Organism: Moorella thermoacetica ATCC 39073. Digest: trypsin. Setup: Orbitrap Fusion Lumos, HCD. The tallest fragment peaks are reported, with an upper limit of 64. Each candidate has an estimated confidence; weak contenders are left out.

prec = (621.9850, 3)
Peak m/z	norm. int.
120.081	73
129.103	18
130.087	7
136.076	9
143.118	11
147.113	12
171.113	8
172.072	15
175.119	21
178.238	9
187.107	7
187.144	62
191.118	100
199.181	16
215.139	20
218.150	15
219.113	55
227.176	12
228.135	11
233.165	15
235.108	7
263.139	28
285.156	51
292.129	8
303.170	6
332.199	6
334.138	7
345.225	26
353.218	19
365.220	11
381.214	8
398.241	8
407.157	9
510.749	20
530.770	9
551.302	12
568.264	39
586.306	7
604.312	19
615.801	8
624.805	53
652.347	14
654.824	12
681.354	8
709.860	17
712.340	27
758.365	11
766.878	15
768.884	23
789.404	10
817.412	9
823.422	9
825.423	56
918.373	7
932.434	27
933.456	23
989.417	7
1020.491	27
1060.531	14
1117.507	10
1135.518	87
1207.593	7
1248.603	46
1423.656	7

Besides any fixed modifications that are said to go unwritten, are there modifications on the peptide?
Yes, this peptide has deamidation on N8.

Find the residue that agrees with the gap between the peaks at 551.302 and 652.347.
Between the peaks lies a gap of 101.045, matching threonine (T), for which the residue mass is 101.048.

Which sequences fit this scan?
AFLNGLLN(+0.98)SGSHTWFAK [almost certain, 99%]

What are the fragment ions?
immonium F 120.081, y1-18 129.103, y1-17 130.087, internal GL-28 143.118, y1 147.113, internal GL 171.113, internal NG 172.072, a2 191.118, internal LL-28 199.181, y2 218.150, b2 219.113, internal LL 227.176, internal LN 228.135, internal LNG 285.156, b3 332.199, y3 365.220, internal LNGL 398.241, y9^2 510.749, y4 551.302, y10^2 568.264, y11-18^2 615.801, y11^2 624.805, y5 652.347, y13^2 709.860, y14-17^2 758.365, y14^2 766.878, y6 789.404, y15^2 823.422, y8 933.456, y9 1020.491, y10-18 1117.507, y10 1135.518, y11 1248.603

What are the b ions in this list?
b2 and b3.

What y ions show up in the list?
y1, y2, y3, y4, y5, y6, y8, y9, y10, y11, y13, y14 and y15.

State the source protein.
DoxX (Moth_0024, Q2RMH5), residues 66 to 82 (shared; other genes: 1).

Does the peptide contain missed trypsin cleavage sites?
The peptide contains none.